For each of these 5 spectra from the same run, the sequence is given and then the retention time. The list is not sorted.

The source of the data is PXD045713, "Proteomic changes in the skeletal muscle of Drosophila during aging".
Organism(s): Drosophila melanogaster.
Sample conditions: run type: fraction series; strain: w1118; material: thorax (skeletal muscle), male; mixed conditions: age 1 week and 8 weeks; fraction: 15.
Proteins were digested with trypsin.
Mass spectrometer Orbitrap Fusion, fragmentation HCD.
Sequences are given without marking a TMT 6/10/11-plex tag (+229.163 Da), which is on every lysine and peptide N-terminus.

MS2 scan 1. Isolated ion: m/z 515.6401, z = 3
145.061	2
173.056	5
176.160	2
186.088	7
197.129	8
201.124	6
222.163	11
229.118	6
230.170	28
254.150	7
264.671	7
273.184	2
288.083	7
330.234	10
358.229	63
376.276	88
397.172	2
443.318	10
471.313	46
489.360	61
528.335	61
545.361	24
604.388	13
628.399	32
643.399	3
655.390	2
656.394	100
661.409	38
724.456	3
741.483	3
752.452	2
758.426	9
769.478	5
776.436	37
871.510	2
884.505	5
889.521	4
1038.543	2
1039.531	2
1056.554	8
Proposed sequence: QIGQIDGDLK - near certain
Peak identities: 145.061 = int(DG-CO), 173.056 = int(DG), 186.088 = int(GQ), 201.124 = int(ID-CO), 229.118 = int(ID), 230.170 = cleaved tag, 288.083 = int(DGD), 330.234 = a1, 358.229 = b1, 376.276 = y1, 443.318 = a2, 471.313 = b2, 489.360 = y2, 528.335 = b3, 604.388 = y3, 628.399 = a4, 643.399 = y4-H2O, 656.394 = b4, 661.409 = y4, 741.483 = a5, 752.452 = b5-NH3, 758.426 = y5-H2O, 769.478 = b5, 776.436 = y5, 871.510 = y6-H2O, 884.505 = b6, 889.521 = y6, 1038.543 = b8-H2O, 1039.531 = b8-NH3, 1056.554 = b8
tR = 56.2 min

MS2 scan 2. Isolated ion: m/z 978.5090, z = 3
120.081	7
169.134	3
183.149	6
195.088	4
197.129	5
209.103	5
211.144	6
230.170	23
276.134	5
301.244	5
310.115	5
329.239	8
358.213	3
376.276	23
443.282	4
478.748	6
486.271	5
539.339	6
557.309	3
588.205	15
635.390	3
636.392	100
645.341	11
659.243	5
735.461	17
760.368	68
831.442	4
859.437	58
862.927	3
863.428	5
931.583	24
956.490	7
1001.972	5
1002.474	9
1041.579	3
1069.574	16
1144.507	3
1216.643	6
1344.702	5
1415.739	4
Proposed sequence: VNSDDVPIFQAHGDYDPVVPYK - near certain
Peak identities: 120.081 = F immonium, 169.134 = int(VP-CO), 183.149 = int(PI-CO), 195.088 = int(HG), 197.129 = int(VP), 209.103 = int(AH), 211.144 = int(PI), 230.170 = cleaved tag, 276.134 = int(FQ), 301.244 = a1, 310.115 = int(HGD), 329.239 = b1, 358.213 = int(PIF), 376.276 = y1, 443.282 = b2, 486.271 = int(PIFQ), 539.339 = y2, 557.309 = int(PIFQA), 636.392 = y3, 645.341 = b4, 735.461 = y4, 760.368 = b5, 831.442 = a6, 859.437 = b6, 862.927 = b14++, 863.428 = b14++ iso1, 931.583 = y6, 956.490 = b7, 1001.972 = b16++, 1002.474 = b16++ iso1, 1041.579 = a8, 1069.574 = b8, 1216.643 = b9, 1344.702 = b10, 1415.739 = b11
tR = 94.2 min

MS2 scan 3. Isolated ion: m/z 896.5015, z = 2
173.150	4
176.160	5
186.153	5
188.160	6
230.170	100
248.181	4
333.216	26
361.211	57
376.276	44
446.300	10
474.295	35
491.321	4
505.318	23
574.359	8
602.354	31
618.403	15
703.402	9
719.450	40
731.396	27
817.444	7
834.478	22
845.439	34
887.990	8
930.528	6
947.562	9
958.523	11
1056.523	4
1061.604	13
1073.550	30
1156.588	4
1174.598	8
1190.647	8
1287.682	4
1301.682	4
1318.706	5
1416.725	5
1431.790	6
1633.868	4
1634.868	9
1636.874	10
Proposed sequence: MLQENIDTLEK - near certain
Peak identities: 230.170 = cleaved tag, 333.216 = a1, 361.211 = b1, 376.276 = y1, 446.300 = a2, 474.295 = b2, 505.318 = y2, 574.359 = a3, 602.354 = b3, 618.403 = y3, 703.402 = a4, 719.450 = y4, 731.396 = b4, 817.444 = y5-NH3, 834.478 = y5, 845.439 = b5, 887.990 = p-NH3++, 930.528 = y6-NH3, 947.562 = y6, 958.523 = b6, 1056.523 = b7-NH3, 1061.604 = y7, 1073.550 = b7, 1156.588 = b8-H2O, 1174.598 = b8, 1190.647 = y8, 1287.682 = b9, 1301.682 = y9-NH3, 1318.706 = y9, 1416.725 = b10, 1431.790 = y10
tR = 73.0 min

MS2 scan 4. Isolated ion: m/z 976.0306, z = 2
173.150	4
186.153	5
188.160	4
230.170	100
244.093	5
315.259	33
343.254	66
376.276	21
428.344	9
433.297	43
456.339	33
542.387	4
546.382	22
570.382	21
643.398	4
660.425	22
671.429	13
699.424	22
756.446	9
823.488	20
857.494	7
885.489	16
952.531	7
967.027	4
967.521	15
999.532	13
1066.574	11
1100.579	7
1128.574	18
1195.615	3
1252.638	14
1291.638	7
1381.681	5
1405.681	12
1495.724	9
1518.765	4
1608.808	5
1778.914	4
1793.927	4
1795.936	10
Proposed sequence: LINEGENEYNLGK - near certain
Peak identities: 230.170 = cleaved tag, 244.093 = int(NE), 315.259 = a1, 343.254 = b1, 376.276 = y1, 428.344 = a2, 433.297 = y2, 456.339 = b2, 542.387 = a3, 546.382 = y3, 570.382 = b3, 643.398 = y4-NH3, 660.425 = y4, 671.429 = a4, 699.424 = b4, 756.446 = b5, 823.488 = y5, 857.494 = a6, 885.489 = b6, 952.531 = y6, 967.027 = p-H2O++, 967.521 = p-NH3++, 999.532 = b7, 1066.574 = y7, 1100.579 = a8, 1128.574 = b8, 1195.615 = y8, 1252.638 = y9, 1291.638 = b9, 1381.681 = y10, 1405.681 = b10, 1495.724 = y11, 1518.765 = b11, 1608.808 = y12
tR = 64.9 min

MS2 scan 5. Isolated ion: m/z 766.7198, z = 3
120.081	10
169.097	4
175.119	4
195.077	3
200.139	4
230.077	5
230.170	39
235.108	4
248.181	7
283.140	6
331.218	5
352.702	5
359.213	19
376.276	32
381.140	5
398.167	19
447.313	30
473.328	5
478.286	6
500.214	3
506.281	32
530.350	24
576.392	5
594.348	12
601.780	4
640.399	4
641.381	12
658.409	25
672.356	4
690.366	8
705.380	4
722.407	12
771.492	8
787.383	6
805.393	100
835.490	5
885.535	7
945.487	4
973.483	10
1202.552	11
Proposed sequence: EFPSDPANDFNIQM[Oxidation]AK - near certain
Peak identities: 120.081 = F immonium, 169.097 = int(PA), 230.077 = int(ND), 230.170 = cleaved tag, 283.140 = int(PAN), 331.218 = a1, 359.213 = b1, 376.276 = y1, 398.167 = int(DPAN), 447.313 = y2, 478.286 = a2, 506.281 = b2, 530.350 = y3-CH4SO, 594.348 = y3, 658.409 = y4-CH4SO, 672.356 = b4-H2O, 690.366 = b4, 705.380 = y4-NH3, 722.407 = y4, 771.492 = y5-CH4SO, 787.383 = b5-H2O, 805.393 = b5, 835.490 = y5, 885.535 = y6-CH4SO, 945.487 = a7, 973.483 = b7, 1202.552 = b9
tR = 79.7 min